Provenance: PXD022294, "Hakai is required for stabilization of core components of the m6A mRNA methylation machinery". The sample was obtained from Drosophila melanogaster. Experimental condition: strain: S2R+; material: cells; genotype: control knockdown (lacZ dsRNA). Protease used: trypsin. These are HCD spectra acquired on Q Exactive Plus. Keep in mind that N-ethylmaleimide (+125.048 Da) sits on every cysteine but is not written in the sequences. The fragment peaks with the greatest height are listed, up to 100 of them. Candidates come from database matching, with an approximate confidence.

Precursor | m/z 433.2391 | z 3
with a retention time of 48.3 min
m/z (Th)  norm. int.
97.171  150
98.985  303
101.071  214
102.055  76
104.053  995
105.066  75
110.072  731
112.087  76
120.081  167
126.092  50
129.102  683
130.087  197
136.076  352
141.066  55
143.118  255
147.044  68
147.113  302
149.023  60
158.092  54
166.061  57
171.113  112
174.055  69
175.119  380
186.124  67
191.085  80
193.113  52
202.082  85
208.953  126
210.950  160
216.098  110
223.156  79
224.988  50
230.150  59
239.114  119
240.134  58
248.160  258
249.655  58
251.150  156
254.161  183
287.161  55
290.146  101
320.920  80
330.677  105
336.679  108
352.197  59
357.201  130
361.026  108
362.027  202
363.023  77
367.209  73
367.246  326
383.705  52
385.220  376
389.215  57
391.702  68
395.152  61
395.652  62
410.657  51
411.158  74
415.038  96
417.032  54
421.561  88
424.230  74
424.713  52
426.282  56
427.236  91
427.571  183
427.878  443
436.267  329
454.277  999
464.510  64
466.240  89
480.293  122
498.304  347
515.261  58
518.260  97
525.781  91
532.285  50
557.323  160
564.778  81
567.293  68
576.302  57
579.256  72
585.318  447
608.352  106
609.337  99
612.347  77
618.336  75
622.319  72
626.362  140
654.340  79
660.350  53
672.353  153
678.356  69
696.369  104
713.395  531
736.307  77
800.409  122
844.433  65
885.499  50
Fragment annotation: y1 = 147.113, y2 = 248.160, y3 = 385.220, y3^2 = 193.113, y4 = 498.304, y4^2 = 249.655, y5 = 626.362, y6 = 713.395, y6^2 = 357.201, y7 = 844.433, y8^2 = 466.240, b2 = 254.161, b3 = 367.246, b4 = 454.277, b5 = 585.318, b6 = 672.353, b6^2 = 336.679, b7 = 800.409, b9^2 = 525.781, b10^2 = 576.302, y1-H2O = 129.102, y1-NH3 = 130.087, y2-H2O = 230.150, y3-H2O = 367.209, y4-H2O = 480.293, y5-H2O = 608.352, y5-NH3 = 609.337, y6-NH3 = 696.369, b3-H2O^2 = 175.119, b4-H2O = 436.267, b6-H2O = 654.340, b7-H2O^2 = 391.702, b10-H2O^2 = 567.293, a4 = 426.282, a5 = 557.323, precursor-H2O^3 = 427.236, internal SQ = 216.098, internal IH-CO = 223.156, internal HT = 239.114, internal IH = 251.150, internal IHT = 352.197, immonium Q = 101.071, immonium M = 104.053, immonium H = 110.072, immonium R-NH3 = 112.087
Interpretation: RPISMSQIHTK (prob. 0.99)
Molecular formula: C55H96N18O16S
Calculated monoisotopic mass: 1296.6972 Da
Bond coverage: 9 of 10
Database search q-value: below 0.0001
Neutral mass: 1296.695 Da